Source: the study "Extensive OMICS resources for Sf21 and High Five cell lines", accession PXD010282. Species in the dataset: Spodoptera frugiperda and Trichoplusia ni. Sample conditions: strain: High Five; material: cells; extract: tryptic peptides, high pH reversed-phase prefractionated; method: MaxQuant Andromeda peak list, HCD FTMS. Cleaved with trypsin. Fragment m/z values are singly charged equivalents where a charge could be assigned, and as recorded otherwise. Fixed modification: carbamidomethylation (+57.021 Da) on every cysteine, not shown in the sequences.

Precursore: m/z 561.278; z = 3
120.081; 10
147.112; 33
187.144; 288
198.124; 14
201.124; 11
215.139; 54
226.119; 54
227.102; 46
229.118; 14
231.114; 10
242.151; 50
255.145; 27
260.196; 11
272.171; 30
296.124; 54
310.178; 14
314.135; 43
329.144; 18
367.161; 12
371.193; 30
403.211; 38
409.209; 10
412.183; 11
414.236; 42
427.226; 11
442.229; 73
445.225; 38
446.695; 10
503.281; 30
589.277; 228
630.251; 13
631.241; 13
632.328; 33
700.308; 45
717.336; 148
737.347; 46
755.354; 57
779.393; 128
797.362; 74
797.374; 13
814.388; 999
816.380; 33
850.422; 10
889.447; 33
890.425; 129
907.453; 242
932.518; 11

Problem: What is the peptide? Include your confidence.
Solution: LQEAPESIPQGEMPR [99%]

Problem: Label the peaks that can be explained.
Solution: y2+ at 272.171 | y3+ at 403.211 | y5+ at 589.277 | y6+ at 717.336 | y7+ at 814.388 | b2+ at 242.151 | b3+ at 371.193 | b4+ at 442.229 | b7+ at 755.354 | y2-NH3+ at 255.145 | y6-NH3+ at 700.308 | y7-NH3+ at 797.362 | b7-H2O+ at 737.347 | b8-H2O+ at 850.422 | a4+ at 414.236 | int PQ-CO at 198.124 | int SI at 201.124 | int PQ at 226.119 | int PE at 227.102 | int PES-H2O at 296.124 | int PES at 314.135 | int QEA at 329.144 | int PQGE at 412.183

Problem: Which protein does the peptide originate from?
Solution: DNA replication licensing factor MCM5 (SFRICE_003253, A0A2H1W380, Spodoptera frugiperda), residues 225 to 239 (not unique: other genes encoding it, 2).

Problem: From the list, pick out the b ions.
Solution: b2, b3, b4 and b7.

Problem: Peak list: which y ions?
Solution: y2, y3, y5, y6 and y7.